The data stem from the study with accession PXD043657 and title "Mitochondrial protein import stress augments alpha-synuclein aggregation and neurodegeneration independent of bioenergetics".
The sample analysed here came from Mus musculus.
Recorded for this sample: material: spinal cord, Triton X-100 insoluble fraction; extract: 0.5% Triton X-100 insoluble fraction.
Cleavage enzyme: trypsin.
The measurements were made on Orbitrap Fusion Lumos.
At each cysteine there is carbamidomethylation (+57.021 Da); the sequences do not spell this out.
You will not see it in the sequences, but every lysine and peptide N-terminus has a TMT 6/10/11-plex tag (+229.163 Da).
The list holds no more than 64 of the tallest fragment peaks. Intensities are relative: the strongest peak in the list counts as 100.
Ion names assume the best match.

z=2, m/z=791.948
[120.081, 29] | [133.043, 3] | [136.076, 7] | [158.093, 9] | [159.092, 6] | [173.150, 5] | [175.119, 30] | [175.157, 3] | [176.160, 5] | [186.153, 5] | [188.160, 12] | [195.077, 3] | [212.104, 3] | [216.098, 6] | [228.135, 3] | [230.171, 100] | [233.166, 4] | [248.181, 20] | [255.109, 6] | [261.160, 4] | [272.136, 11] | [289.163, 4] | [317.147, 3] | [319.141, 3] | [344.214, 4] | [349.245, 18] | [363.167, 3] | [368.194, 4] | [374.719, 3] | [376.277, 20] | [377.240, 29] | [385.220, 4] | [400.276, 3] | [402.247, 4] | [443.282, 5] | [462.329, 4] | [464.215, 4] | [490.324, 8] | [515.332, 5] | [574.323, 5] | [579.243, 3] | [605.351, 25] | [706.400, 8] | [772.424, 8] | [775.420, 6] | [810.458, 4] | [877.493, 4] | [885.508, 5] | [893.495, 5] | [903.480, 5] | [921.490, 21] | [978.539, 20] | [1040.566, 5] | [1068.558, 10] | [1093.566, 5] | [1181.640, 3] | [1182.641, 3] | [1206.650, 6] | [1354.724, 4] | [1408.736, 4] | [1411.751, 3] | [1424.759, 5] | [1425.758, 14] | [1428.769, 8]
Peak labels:
y1 +R	175.119
y2 +N	289.163
y3 +L	402.247
y4 +I	515.332
y7 +SQF	877.493
y8 +T	978.539
y9 +D	1093.566
y10 +I	1206.650
b1 +F	377.240
b2 +I	490.324
b3 +D	605.351
b4 +T	706.400
b6 +SQ	921.490
b7 +F	1068.558
b8 +I	1181.640
y1-NH3	158.093
y2-NH3	272.136
y3-NH3	385.220
b5-H2O	775.420
b6-H2O	903.480
a1	349.245
a2	462.329
a6	893.495
a7	1040.566
int(SQ)	216.098
int(LN)	228.135
int(FI-CO)	233.166
int(FI)	261.160
int(TSQ)	317.147
int(SQF)	363.167
int(TSQF)	464.215
immonium F	120.081
cleaved tag	230.171
b8 13C	1182.641
What it could be:
1) FIDTSQFILNR (high)
Modified residues: only the fixed ones
Calculated monoisotopic mass: 1581.8718 Da
Explained intensity: 69%
Neutral mass: 1581.881 Da
Stretches of unproven order: S5-Q6